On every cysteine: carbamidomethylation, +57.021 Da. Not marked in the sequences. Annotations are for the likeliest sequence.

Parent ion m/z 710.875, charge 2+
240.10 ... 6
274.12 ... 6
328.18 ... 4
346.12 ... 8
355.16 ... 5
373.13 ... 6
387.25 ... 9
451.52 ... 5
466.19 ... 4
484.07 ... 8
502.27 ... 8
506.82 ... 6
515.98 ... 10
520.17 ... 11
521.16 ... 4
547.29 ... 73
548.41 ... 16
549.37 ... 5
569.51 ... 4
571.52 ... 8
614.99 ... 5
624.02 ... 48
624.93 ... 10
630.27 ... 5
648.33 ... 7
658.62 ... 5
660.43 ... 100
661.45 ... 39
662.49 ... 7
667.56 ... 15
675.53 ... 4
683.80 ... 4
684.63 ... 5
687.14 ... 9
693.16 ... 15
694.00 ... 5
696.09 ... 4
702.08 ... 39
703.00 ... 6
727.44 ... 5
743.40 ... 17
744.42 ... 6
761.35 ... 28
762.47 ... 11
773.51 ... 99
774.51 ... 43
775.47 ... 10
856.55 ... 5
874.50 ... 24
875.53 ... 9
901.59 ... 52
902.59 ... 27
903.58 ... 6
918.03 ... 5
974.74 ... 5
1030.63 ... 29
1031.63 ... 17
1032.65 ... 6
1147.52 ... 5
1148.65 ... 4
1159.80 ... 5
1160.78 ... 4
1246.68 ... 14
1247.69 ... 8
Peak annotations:
274.12	y2 +VR
387.25	y3 +L
547.29	y4 +C
660.43	y5 +L
773.51	y6 +L
901.59	y7 +K
451.52	y7++
1030.63	y8 +E
515.98	y8++
1159.80	y9 +E
667.56	y11++ +SS
520.17	b5
648.33	b6 +K
761.35	b7 +L
874.50	b8 +L
1147.52	b10 +CL
373.13	b4-H2O
502.27	b5-H2O
630.27	b6-H2O
743.40	b7-H2O
856.55	b8-H2O
624.02	y10++ or b11++
1246.68	y10 or b11
702.08	precursor-H2O++
521.16	b5 isotope
548.41	y4 isotope
661.45	y5 isotope
762.47	b7 isotope
774.51	y6 isotope
875.53	b8 isotope
902.59	y7 isotope
1031.63	y8 isotope
1148.65	b10 isotope
1160.78	y9 isotope
Peptide call: SSSEEKLLCLVR (prob. 0.99)
Modified residues: only the fixed ones
Matched intensity: 81%
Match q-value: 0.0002
From protein: Methylcytosine dioxygenase TET2 (TET2, Q6N021)
Taxon: Homo sapiens

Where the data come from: Enzymatic digestion was performed using trypsin. The instrument was LTQ Orbitrap Elite, and the fragmentation method was CID. Fragments were measured at unit resolution, so match them within 0.5 m/z.